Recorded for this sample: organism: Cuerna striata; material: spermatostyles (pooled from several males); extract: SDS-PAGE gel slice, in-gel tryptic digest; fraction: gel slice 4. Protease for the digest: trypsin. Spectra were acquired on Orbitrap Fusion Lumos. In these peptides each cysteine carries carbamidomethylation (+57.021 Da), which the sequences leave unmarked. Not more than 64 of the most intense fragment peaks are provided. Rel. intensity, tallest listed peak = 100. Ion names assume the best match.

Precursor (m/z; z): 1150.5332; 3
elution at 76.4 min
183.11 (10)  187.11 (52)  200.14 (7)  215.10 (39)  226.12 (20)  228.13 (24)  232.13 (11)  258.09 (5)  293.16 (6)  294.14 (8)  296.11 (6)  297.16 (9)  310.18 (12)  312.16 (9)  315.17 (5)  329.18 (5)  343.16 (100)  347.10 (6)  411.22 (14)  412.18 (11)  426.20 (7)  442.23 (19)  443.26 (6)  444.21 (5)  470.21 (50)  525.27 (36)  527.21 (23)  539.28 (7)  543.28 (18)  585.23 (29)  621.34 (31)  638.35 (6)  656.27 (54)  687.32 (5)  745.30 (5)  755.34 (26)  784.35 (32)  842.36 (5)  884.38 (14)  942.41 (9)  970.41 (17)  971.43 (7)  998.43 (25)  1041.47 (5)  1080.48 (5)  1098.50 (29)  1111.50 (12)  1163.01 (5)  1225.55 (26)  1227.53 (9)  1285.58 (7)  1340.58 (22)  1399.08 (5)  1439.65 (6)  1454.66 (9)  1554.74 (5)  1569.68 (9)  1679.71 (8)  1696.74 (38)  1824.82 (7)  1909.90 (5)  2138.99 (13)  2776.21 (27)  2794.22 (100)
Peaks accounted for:
310.18  y2
470.21  y3
585.23  y4
656.27  y5
755.34  y6
884.38  y7
998.43  y8
1111.50  y9
1225.55  y10
1340.58  y11
1439.65  y12
1696.74  y14
1824.82  y15
2138.99  y18
2794.22  y24
215.10  b2
343.16  b3
442.23  b4
543.28  b5
1679.71  y14-NH3
2776.21  y24-H2O
525.27  b5-H2O
638.35  b6-H2O
187.11  a2
315.17  a3
200.14  internal VQ-CO
226.12  internal PQ
228.13  internal VQ
258.09  internal PC
297.16  internal PQA
329.18  internal QVT
347.10  internal ADC
412.18  internal PQAD
443.26  internal KGEK
444.21  internal EKGE
527.21  internal PQADD
Proposed peptides:
#1 DVQVTLPQADDEKGEKPCVDNLNEVADCYK, 99%
PTMs: only the fixed ones; Molecular formula: C144H229N39O55S2; Bonds covered: 19 of 29; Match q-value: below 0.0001; Protein match: CHCH domain-containing protein (g.17533, A0A1B6GCQ6); Precursor neutral mass: 3448.578 Da; Stretches of unproven order: D1-V2, P7-E12, K13-E15, P17-C18, Y29-K30